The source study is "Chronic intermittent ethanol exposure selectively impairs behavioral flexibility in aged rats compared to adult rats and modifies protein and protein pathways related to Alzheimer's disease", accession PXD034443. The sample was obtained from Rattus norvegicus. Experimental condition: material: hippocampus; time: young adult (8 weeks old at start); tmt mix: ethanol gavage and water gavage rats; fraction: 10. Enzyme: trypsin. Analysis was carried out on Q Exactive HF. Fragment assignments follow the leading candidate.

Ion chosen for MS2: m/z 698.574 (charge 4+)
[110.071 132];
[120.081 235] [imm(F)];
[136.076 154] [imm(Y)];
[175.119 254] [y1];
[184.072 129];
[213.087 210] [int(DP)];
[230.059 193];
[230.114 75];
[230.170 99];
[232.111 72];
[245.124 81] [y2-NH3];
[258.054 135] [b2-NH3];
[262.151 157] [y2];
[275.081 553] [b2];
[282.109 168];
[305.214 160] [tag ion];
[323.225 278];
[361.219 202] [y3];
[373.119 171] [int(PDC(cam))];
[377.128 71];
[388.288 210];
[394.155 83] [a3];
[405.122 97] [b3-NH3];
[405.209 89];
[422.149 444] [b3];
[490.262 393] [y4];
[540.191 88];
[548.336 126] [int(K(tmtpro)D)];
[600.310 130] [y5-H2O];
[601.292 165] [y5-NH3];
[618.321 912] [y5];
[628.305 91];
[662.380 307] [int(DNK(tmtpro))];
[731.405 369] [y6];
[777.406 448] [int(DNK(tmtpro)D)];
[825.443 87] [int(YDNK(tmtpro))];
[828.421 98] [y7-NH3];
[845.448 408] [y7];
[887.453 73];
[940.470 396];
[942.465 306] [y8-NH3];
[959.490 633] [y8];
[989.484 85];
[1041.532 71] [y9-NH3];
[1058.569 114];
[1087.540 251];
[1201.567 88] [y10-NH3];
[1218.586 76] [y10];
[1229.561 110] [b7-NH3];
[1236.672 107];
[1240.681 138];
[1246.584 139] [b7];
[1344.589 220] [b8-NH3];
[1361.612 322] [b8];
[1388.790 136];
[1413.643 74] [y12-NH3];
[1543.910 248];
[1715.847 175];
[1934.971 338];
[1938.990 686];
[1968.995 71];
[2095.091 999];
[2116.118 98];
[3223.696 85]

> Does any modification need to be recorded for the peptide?
Yes, the peptide bears carbamidomethylation on C1, a TMTpro tag on K7 and carbamidomethylation on C11.

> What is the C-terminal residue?
That is arginine (R).

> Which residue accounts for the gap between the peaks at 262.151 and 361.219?
Between the peaks lies a gap of 99.068, matching valine (V), for which the residue mass is 99.068.

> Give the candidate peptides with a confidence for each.
C(cam)NFYDNK(tmtpro)DPDC(cam)VNNLQEVSR
Chance of being right: 0.99

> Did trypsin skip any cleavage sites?
The chain stayed uncut after K7, which makes 1.

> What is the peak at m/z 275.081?
The peak at m/z 275.081 is the ion b2, which here means the first 2 residues (CN), charge 1+.